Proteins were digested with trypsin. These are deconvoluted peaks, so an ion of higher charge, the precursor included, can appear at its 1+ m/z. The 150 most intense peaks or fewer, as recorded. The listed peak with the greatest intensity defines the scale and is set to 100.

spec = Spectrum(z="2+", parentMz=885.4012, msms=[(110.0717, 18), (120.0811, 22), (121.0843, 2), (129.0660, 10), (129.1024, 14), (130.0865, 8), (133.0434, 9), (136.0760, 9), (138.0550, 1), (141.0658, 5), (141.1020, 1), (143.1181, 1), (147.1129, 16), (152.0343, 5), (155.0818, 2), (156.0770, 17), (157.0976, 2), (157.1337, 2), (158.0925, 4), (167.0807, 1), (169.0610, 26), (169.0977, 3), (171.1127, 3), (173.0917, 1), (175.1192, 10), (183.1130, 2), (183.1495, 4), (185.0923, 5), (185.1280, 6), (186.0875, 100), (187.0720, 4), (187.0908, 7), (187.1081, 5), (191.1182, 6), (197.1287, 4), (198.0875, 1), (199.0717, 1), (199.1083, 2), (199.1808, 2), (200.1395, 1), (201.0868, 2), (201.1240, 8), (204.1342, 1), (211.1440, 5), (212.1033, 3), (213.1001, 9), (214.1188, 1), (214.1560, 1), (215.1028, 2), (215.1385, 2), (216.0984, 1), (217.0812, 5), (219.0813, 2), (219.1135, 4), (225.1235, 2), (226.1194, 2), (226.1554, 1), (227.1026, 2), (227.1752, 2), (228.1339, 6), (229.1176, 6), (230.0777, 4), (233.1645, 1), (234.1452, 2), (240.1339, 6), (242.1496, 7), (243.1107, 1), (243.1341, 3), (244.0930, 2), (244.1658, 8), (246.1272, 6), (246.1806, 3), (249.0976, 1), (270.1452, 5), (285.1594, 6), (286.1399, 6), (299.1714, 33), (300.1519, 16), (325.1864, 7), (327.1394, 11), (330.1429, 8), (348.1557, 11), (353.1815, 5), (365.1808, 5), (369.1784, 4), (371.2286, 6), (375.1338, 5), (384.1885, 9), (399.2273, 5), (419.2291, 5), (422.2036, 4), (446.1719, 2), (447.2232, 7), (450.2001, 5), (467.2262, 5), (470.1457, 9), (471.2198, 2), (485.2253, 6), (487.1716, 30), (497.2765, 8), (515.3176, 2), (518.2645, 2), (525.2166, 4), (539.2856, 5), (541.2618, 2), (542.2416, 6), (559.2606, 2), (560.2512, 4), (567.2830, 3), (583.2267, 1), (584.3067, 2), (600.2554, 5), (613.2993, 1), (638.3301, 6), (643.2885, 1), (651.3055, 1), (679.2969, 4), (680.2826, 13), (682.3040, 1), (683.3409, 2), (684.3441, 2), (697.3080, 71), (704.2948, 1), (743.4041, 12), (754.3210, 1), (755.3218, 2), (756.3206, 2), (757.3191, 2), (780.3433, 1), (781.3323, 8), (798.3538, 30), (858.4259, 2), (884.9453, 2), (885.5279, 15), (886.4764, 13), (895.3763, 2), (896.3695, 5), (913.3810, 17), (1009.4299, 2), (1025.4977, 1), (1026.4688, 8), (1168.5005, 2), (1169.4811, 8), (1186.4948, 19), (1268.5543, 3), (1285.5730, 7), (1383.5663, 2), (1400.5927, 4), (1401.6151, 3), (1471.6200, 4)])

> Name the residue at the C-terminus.
Histidine, symbol H.

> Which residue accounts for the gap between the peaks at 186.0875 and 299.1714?
Difference 113.0839, in line with leucine or isoleucine (L/I) (residue mass 113.0841).

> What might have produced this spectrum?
{"GQLADVC(cam)LDTPLC(cam)NGH": "99%"}

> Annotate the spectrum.
156.08	y1+
213.10	y2+
327.14	y3+
487.17	y4+
600.26	y5+
697.31	y6+
798.35	y7+
913.38	y8+
1026.47	y9+
1186.49	y10+
1285.57	y11+
643.29	y11++
1400.59	y12+
1471.62	y13+
186.09	b2+
299.17	b3+
584.31	b6+
470.15	y4-NH3+
583.23	y5-NH3+
680.28	y6-NH3+
780.34	y7-H2O+
781.33	y7-NH3+
895.38	y8-H2O+
1009.43	y9-NH3+
1168.50	y10-H2O+
1169.48	y10-NH3+
1268.55	y11-NH3+
1383.57	y12-NH3+
169.06	b2-NH3+
353.18	b4-NH3+
467.23	b5-H2O+
567.28	b6-NH3+
158.09	a2+
157.13	internal-LA-CO
171.11	internal-TP-CO
183.15	internal-PL-CO
185.13	internal-LA
187.07	internal-AD
187.11	internal-DV-CO
199.07	internal-DT-H2O
199.11	internal-TP
201.12	internal-LD-CO
211.14	internal-PL
214.16	internal-QL-CO
215.10	internal-DV
217.08	internal-DT
229.12	internal-LD
242.15	internal-QL
286.14	internal-ADV
375.13	internal-DVC(cam)
446.17	internal-ADVC(cam)
542.24	internal-PLC(cam)NG
110.07	Imm-H
133.04	Imm-C(cam)
187.09	b2+ isotope

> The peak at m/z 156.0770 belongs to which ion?
m/z 156.0770 is labelled y1+, which refers to the last residue (H), charge 1+.